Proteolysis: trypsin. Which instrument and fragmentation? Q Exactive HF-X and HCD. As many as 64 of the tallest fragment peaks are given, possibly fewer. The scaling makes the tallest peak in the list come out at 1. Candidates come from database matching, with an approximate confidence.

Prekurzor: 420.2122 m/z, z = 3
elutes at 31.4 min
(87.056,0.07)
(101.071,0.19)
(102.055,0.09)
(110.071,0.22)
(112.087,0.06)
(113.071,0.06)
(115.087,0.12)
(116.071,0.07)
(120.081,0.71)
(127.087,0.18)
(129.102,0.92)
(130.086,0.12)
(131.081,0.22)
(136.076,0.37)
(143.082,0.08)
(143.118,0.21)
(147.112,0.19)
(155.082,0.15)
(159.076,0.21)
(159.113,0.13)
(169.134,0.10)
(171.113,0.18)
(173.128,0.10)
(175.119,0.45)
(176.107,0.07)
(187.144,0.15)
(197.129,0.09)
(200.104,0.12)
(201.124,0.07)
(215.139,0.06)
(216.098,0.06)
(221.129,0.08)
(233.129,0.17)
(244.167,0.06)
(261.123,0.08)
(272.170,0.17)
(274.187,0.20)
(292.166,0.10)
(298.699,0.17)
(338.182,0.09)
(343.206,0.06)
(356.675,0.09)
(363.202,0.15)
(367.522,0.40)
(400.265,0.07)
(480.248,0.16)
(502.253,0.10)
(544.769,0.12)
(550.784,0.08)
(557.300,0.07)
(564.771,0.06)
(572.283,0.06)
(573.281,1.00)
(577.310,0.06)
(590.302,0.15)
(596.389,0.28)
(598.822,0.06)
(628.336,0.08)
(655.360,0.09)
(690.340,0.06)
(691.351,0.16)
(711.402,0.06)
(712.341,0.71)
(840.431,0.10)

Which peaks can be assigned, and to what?
immonium N: 87.056
immonium R-NH3: 112.087
a2: 131.081
immonium Y: 136.076
b2: 159.076
y1: 175.119
y2: 338.182
y5++: 356.675
y8+++: 367.522
y7++: 502.253
y8++: 550.784
y5: 712.341
y6: 840.431

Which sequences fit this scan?
TGPYKPNYYR
Conf.: very high
Close rivals: nothing close